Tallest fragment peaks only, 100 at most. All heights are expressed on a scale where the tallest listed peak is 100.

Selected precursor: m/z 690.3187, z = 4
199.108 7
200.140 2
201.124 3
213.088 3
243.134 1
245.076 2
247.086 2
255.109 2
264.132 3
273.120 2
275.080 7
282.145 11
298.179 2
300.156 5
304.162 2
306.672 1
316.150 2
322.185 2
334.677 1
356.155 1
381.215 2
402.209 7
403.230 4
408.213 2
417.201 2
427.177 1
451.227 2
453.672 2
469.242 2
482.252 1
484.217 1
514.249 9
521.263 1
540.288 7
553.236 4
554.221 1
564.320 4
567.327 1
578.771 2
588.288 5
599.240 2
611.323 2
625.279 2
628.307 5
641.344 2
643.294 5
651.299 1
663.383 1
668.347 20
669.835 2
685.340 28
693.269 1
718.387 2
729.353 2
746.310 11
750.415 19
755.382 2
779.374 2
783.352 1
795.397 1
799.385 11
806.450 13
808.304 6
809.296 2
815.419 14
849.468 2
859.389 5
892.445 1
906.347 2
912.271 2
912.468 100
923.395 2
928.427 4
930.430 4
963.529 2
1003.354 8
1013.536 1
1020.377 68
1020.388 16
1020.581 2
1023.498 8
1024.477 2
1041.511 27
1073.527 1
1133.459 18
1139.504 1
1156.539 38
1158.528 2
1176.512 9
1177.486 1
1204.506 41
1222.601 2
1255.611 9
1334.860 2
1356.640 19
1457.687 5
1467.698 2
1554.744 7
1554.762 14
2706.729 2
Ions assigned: y8+ at 912.468; b10+ at 1204.506; y10+ at 1156.539; y9+ at 1041.511; y6+ at 668.347; y12+ at 1356.640; b9+ at 1133.459; b8+ at 1020.388; y14+ at 1554.762; y7+ at 815.419; a10+ at 1176.512; int PTTVD at 514.249; y11+ at 1255.611; b8-NH3+ at 1003.354; y9-H2O+ at 1023.498; b2+ at 275.080; int PT at 199.108; y4+ at 540.288; b6+ at 808.304; int DIA at 300.156; y13+ at 1457.687; int PTTVDE at 643.294; b15++ at 859.389; y11++ at 628.307; y3+ at 403.230; int TV at 201.124; int DP at 213.088; y10++ at 578.771; y2+ at 304.162; y13++ at 729.353; int DE at 245.076; y7++ at 408.213; y5+ at 611.323; int TVD at 316.150; a2+ at 247.086; int TTVD at 417.201; y9-NH3+ at 1024.477; y12-H2O++ at 669.835; y9++ at 521.263; y10-NH3+ at 1139.504; b5+ at 693.269; int DRDP at 484.217; y6++ at 334.677
First choice: NC(cam)FDRDPDIAPTTVDEPFGAHVER
Confidence in the match: very strong
Not ruled out: none found
Theoretical neutral mass: 2757.2453 Da
Mass error: +0.1 ppm
Intensity explained: 62%
Taxon: Verticillium dahliae
Observed mass: 2757.246 Da

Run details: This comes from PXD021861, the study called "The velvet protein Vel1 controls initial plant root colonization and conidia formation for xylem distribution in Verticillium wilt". Organism: Verticillium dahliae JR2. Digest: trypsin. Spectra from Q Exactive HF. Fragments with a clear isotope pattern were recalculated as singly charged ions.